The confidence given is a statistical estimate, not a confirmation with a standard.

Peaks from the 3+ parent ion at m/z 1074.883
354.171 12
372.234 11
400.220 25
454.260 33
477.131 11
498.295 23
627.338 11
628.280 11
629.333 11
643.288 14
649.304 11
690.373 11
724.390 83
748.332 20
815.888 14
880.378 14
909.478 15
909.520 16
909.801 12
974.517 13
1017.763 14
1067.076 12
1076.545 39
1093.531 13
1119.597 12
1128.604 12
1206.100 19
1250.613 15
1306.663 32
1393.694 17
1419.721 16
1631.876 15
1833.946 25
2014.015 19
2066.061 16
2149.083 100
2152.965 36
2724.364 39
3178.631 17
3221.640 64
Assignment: (+26.02)-TTGIVLDSGDGVTHNVPIYEGYALPHAIMR (confidence 30%)
Marked peaks: 498.295 [b(5)] | 627.338 [y(5)] | 629.333 [y(11) 2+] | 724.390 [y(6)] | 974.517 [b(19)-H2O 2+] | 1076.545 [b(21) 2+] | 1119.597 [y(20) 2+] | 1128.604 [y(10)] | 1306.663 [y(24) 2+] | 1393.694 [b(27)-H2O 2+]

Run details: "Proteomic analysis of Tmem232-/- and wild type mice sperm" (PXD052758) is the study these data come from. Species of origin: Mus musculus. Sample details: material: sperm from caudal epididymis; time: 8 weeks old; multiplexed genotypes: Tmem232 knockout and wild type. Proteolytic enzyme: trypsin. The instrument was timsTOF Pro. Charge deconvolution was applied to those fragments whose charge was readable.